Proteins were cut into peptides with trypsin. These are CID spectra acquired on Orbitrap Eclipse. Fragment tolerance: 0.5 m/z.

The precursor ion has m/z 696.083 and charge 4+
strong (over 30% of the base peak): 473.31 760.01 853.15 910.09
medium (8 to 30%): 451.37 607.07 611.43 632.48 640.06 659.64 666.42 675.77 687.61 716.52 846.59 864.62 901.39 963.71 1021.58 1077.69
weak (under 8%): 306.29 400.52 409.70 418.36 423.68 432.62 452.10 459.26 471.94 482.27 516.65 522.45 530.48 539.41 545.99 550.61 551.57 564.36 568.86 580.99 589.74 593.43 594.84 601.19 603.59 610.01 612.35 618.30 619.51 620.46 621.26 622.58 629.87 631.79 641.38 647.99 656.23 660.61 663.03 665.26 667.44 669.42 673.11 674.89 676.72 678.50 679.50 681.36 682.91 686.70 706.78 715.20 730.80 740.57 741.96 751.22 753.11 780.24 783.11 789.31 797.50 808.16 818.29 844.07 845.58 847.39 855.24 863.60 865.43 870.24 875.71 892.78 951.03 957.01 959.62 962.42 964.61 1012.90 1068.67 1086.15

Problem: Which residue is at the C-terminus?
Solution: Lysine [K].

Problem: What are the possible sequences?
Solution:
1. [+304.2071]-MDDPTVNWSNERYEEC[+57.0215]K[+304.2071] (99%)

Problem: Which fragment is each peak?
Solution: y1 at 451.37, y11³⁺ at 607.07, y2 at 611.43, y2 isotope at 612.35, b8²⁺ at 632.48, y12³⁺ at 640.06, y7²⁺ at 659.64, b3 at 666.42, b3 isotope at 667.44, b9²⁺ at 675.77, y8²⁺ at 716.52, y3 at 740.57, y9²⁺ at 760.01, b5-H2O at 846.59, b5-H2O isotope at 847.39, y10²⁺ at 853.15, b5 at 864.62, b5 isotope at 865.43, y11-H2O²⁺ or y11-NH3²⁺ at 901.39, y11²⁺ at 910.09, b6 at 963.71, b6 isotope at 964.61, b14²⁺ at 1021.58, b7 at 1077.69

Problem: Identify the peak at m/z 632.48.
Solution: The m/z 632.48 peak is b8²⁺, meaning the first 8 residues (MDDPTVNW), charge 2+.

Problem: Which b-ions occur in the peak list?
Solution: b3, b5, b6, b7, b8, b9 and b14.

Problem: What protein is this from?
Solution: Eukaryotic peptide chain release factor GTP-binding subunit ERF3A (GSPT1, P15170), residues 222 to 238.